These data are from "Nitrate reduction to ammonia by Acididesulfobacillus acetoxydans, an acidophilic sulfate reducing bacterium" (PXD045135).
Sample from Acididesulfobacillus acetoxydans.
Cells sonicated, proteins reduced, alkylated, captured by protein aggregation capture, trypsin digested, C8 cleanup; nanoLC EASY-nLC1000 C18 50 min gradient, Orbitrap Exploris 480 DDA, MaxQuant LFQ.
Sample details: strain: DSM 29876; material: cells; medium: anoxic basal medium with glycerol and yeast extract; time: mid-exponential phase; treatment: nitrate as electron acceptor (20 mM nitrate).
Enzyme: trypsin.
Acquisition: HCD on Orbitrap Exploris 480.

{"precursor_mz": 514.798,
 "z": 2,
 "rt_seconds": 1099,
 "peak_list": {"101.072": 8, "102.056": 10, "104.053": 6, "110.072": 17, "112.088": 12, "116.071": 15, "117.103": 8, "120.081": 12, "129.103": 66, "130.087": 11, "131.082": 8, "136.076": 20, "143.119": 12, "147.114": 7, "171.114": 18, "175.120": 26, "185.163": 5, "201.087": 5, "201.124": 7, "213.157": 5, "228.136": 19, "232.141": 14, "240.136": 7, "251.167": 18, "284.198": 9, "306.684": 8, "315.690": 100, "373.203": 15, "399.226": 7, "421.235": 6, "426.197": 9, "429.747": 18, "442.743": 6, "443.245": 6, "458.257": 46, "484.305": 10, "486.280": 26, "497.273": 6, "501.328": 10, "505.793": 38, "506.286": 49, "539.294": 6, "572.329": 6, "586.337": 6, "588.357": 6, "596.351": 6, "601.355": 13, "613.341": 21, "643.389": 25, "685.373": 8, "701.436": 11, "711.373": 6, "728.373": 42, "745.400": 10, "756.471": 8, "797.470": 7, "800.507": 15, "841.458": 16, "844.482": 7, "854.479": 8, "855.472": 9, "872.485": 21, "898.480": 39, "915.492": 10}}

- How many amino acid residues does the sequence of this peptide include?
  Peptide length = 9 residues.

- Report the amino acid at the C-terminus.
  Arginine [R].

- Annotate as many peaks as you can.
  y1	175.120
y2	232.141
y4	501.328
y4^2	251.167
y5^2	315.690
y6	745.400
y6^2	373.203
y7^2	429.747
y8^2	458.257
b2	171.114
b3	284.198
b4	399.226
b8	854.479
y4-NH3	484.305
y5-NH3	613.341
y5-H2O^2	306.684
y6-NH3	728.373
y7-NH3	841.458
y7-NH3^2	421.235
y8-NH3	898.480
a2	143.119
prec-H2O^2	505.793
prec-NH3^2	506.286
imm(E)	102.056
imm(R-NH3)	112.088

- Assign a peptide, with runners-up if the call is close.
  1) LGLDELRGR	0.99

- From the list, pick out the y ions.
  y1, y2, y4, y5, y6, y7 and y8.

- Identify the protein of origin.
  Sulfite reductase (NADPH) (DEACI_1836, A0A8S0VWS6), residues 279 to 287.